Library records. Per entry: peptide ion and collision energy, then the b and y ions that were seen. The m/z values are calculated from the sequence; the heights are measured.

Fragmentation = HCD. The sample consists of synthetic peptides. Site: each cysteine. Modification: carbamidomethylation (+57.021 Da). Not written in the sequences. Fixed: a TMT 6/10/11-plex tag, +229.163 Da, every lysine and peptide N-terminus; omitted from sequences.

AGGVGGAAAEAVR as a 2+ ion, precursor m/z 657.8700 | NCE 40
pic 175.119 intensité 1000 y(1); pic 345.224 intensité 490 y(3); pic 301.207 intensité 330 b(1); pic 699.399 intensité 250 b(7); pic 415.250 intensité 220 b(3);
pic 770.436 intensité 200 b(8); pic 628.362 intensité 170 b(6); pic 358.229 intensité 130 b(2); pic 841.473 intensité 130 b(9); pic 970.516 intensité 130 b(10);
pic 1014.533 intensité 130 y(12); pic 514.319 intensité 110 b(4); pic 801.421 intensité 110 y(9); pic 274.187 intensité 80 y(2); pic 1041.553 intensité 60 b(11);
pic 571.340 intensité 50 b(5); pic 957.511 intensité 40 y(11); pic 474.267 intensité 30 y(4); pic 545.304 intensité 30 y(5); pic 616.341 intensité 30 y(6);
pic 744.400 intensité 30 y(8); pic 900.490 intensité 30 y(10); pic 687.378 intensité 20 y(7)

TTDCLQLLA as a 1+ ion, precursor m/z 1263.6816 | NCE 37
pic 547.292 intensité 1000 b(3); pic 948.466 intensité 670 b(6); pic 707.323 intensité 630 b(4); pic 820.407 intensité 390 b(5); pic 331.218 intensité 200 b(1);
pic 1061.550 intensité 140 b(7); pic 432.266 intensité 130 b(2); pic 1174.634 intensité 30 b(8); pic 203.139 intensité 10 y(2)

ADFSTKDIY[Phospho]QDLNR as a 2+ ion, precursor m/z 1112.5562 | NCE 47
pic 416.234 intensité 1000 b(2); pic 402.246 intensité 730 y(3); pic 175.119 intensité 560 y(1); pic 301.207 intensité 240 b(1); pic 563.303 intensité 160 b(3);
pic 612.337 intensité 160 b(7)²⁺; pic 289.162 intensité 130 y(2); pic 650.335 intensité 120 b(4); pic 517.273 intensité 80 y(4); pic 751.382 intensité 50 b(5);
pic 1001.445 intensité 50 y(7); pic 645.331 intensité 40 y(5); pic 1223.667 intensité 30 b(7); pic 888.361 intensité 20 y(6)

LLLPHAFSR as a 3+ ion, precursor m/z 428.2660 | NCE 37
pic 456.338 intensité 1000 b(2); pic 569.422 intensité 840 b(3); pic 480.257 intensité 630 y(4); pic 343.254 intensité 540 b(1); pic 617.315 intensité 290 y(5);
pic 309.161 intensité 190 y(5)²⁺; pic 714.368 intensité 190 y(6); pic 409.219 intensité 180 y(3); pic 175.119 intensité 160 y(1); pic 262.151 intensité 50 y(2);
pic 357.688 intensité 50 y(6)²⁺; pic 402.271 intensité 40 b(5)²⁺; pic 666.475 intensité 20 b(4); pic 827.452 intensité 10 y(7); pic 940.536 intensité 10 y(8)